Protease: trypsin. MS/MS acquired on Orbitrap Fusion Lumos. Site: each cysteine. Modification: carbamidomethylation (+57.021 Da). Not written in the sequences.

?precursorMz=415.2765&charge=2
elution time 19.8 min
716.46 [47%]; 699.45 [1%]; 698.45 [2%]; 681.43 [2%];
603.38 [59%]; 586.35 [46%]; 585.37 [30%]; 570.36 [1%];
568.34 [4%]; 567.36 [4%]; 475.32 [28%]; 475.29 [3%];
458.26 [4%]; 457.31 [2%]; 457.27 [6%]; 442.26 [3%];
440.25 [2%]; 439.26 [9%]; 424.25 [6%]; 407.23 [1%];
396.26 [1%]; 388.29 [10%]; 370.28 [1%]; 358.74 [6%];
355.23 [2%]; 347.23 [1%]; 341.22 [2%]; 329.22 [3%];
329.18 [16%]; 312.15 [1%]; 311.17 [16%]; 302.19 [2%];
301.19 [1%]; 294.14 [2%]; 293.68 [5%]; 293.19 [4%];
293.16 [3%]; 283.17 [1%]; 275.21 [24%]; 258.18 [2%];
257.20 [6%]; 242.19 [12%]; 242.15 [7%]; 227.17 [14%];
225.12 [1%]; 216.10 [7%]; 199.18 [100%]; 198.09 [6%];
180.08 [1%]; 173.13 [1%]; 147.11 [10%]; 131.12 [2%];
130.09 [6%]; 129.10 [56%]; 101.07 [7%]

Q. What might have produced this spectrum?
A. IIQSLKK 95%

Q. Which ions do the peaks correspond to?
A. a2 = 199.18, y5 = 603.38, y1-H2O = 129.10, y6 = 716.46, y5-NH3 = 586.35, y5-H2O = 585.37, y4 = 475.32, y2 = 275.21, internal IQS = 329.18, internal IQS-H2O = 311.17, b2 = 227.17, internal LK = 242.19, y3 = 388.29, y1 = 147.11, internal IQ = 242.15, internal QS = 216.10, imm(Q) = 101.07, internal QS-H2O = 198.09, internal QSLK = 457.27, b4-H2O = 424.25, y6++ = 358.74, y1-NH3 = 130.09, y2-H2O = 257.20, y5-NH3++ = 293.68, y5-H2O++ = 293.19, b4 = 442.26, internal SLK = 329.22, y4-H2O = 457.31, y6-H2O = 698.45, b3 = 355.23, y2-NH3 = 258.18, y5++ = 302.19, y3-H2O = 370.28

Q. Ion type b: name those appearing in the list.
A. b2, b3 and b4.

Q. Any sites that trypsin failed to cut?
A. Yes; the enzyme missed 1, after K6.